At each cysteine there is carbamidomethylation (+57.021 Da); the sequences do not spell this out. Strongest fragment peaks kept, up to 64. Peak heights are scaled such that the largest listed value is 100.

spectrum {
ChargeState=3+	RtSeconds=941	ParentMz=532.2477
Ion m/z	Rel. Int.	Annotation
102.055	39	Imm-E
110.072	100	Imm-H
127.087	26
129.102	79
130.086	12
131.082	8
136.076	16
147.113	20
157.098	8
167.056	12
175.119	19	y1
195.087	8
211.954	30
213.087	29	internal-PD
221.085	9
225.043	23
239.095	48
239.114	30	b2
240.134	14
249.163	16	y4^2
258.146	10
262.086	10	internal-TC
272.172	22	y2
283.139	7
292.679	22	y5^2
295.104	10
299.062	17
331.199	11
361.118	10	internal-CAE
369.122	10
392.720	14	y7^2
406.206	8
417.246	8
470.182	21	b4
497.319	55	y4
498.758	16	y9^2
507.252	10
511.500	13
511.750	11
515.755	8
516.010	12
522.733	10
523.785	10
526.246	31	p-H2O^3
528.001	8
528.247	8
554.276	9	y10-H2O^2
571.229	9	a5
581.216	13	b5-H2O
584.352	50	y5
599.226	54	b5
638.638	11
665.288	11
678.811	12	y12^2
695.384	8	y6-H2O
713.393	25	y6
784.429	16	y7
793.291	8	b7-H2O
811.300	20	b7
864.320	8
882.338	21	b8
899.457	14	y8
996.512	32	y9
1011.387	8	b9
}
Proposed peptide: HTCAEPDAESPKPR (99%)
PTMs: only the fixed ones | Calculated monoisotopic mass: 1593.7206 Da | Precursor mass error: +0.4 ppm | Intensity explained: 59% | Bonds covered: 10 of 13 | Species: Mus musculus | Neutral mass: 1593.721 Da

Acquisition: The sample derives from Mus musculus. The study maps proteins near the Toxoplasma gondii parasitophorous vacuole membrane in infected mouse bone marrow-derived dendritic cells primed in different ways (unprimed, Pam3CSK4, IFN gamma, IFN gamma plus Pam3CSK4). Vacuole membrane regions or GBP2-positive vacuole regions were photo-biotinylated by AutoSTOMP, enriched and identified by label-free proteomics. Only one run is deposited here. Experimental condition: strain: T. gondii ME49 expressing GFP and luciferase; material: bone marrow-derived dendritic cells; treatment: Toxoplasma gondii infection; time: 2 h post-infection. Enzymatic digestion was performed using trypsin. Recorded with HCD fragmentation (instrument: Q Exactive HF).